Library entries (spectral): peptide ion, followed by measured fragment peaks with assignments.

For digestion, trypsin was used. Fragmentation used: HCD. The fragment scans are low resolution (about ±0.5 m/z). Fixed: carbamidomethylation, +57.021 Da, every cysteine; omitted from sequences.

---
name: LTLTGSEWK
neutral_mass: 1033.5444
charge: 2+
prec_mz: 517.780
mz: [102.1, 103.0, 110.0, 115.1, 119.0, 120.1, 121.1, 125.1, 129.1, 130.1, 131.1, 133.0, 136.0, 137.2, 142.1, 143.2, 147.1, 148.1, 152.0, 155.1, 156.1, 157.1, 159.1, 160.1, 169.0, 170.0, 171.1, 173.1, 178.0, 179.0, 181.1, 186.1, 187.1, 197.1, 198.1, 199.1, 202.1, 204.1, 207.0, 210.1, 211.0, 212.1, 213.1, 215.1, 216.1, 221.1, 226.1, 227.1, 233.1, 234.1, 235.1, 239.1, 240.1, 244.1, 245.1, 246.1, 249.1, 252.1, 254.1, 256.1, 258.1, 261.1, 263.1, 275.1, 284.2, 289.1, 306.1, 310.3, 315.2, 316.0, 333.2, 334.1, 345.2, 352.2, 355.0, 360.1, 363.2, 363.7, 365.1, 368.1, 375.1, 390.1, 409.2, 424.3, 435.7, 439.2, 444.2, 474.1, 497.2, 512.0, 594.2, 606.2, 614.4, 626.3, 707.3, 708.3, 760.3, 820.4, 821.5, 921.4]
intensity: [153, 208, 224, 82, 68, 999, 124, 67, 506, 360, 139, 178, 595, 78, 115, 81, 259, 66, 100, 118, 61, 64, 367, 73, 63, 88, 94, 175, 977, 89, 137, 90, 570, 242, 94, 111, 73, 167, 105, 109, 67, 77, 86, 132, 77, 67, 96, 63, 182, 132, 140, 81, 57, 67, 65, 61, 69, 57, 60, 67, 110, 78, 62, 72, 77, 68, 58, 142, 61, 119, 296, 66, 60, 73, 74, 58, 57, 57, 66, 61, 76, 70, 67, 59, 64, 56, 63, 58, 72, 58, 61, 142, 90, 65, 206, 67, 72, 233, 88, 95]
label: [null, null, null, null, null, null, null, null, "y1-H2O", null, null, null, null, null, null, null, "y1", null, null, null, null, null, "immonium W", null, null, null, null, null, null, null, null, null, "a2", "b2-H2O", null, null, null, null, null, null, null, null, null, "b2", null, null, null, null, null, null, null, null, null, null, null, null, null, null, null, null, null, null, null, "y4^2", null, null, null, null, "y2-H2O", null, "y2", null, null, null, null, null, null, null, null, null, null, null, null, null, null, null, "y3-H2O", null, null, null, null, "y5", null, null, "y6", "y6 13C", null, "y7", "y7 13C", "y8"]
Confidence: 99%